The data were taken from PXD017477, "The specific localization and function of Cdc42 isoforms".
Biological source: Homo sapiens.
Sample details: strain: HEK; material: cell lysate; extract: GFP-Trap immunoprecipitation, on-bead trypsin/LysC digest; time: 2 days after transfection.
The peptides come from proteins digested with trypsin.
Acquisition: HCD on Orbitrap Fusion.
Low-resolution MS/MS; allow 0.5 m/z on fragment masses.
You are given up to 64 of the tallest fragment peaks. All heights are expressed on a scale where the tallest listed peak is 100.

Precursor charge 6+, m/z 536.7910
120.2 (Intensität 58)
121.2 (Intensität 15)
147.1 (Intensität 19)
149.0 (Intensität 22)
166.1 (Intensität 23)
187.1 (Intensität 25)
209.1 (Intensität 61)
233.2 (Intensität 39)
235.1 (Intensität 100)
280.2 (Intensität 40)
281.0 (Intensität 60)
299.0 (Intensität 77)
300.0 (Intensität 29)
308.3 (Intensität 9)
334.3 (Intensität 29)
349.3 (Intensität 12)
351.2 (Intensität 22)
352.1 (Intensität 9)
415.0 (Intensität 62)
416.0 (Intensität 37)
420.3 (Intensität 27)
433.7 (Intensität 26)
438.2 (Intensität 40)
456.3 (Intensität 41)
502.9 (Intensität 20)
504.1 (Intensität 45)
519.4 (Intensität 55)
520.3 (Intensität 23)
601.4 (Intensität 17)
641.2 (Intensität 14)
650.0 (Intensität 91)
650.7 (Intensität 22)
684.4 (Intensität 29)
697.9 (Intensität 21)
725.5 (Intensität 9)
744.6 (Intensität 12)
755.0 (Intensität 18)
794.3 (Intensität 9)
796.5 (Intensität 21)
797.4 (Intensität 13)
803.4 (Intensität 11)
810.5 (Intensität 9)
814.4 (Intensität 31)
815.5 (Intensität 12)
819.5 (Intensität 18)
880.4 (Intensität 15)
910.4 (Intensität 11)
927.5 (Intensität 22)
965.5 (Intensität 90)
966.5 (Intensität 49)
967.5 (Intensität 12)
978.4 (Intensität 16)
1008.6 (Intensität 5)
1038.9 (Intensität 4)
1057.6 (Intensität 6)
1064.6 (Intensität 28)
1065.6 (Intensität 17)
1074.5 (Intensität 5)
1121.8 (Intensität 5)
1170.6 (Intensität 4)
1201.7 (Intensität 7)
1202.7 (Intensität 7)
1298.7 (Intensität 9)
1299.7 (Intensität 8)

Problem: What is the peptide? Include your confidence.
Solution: AHAASVFLTLLHFDSPPIPHVPHRGELEK
Assignment confidence: 99%

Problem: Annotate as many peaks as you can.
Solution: imm. F = 120.2 | y1 = 147.1 | b2 = 209.1 | b3 = 280.2 | b4 = 351.2 | b5-H2O = 420.3 | b5 = 438.2 | b6-H2O = 519.4 | b6-H2O iso1 = 520.3 | y10^2 = 601.4 | y11^2 = 650.0 | b7 = 684.4 | y13^2 = 755.0 | y14^2 = 803.4 | b9-H2O = 880.4 | y8 = 965.5 | y8 iso1 = 966.5 | y17^2 = 978.4 | y9 = 1064.6 | y9 iso1 = 1065.6 | y10 = 1201.7 | y11 = 1298.7 | y11 iso1 = 1299.7

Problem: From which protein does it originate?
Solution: Tubulin-specific chaperone D (TBCD, Q9BTW9), residues 919 to 947.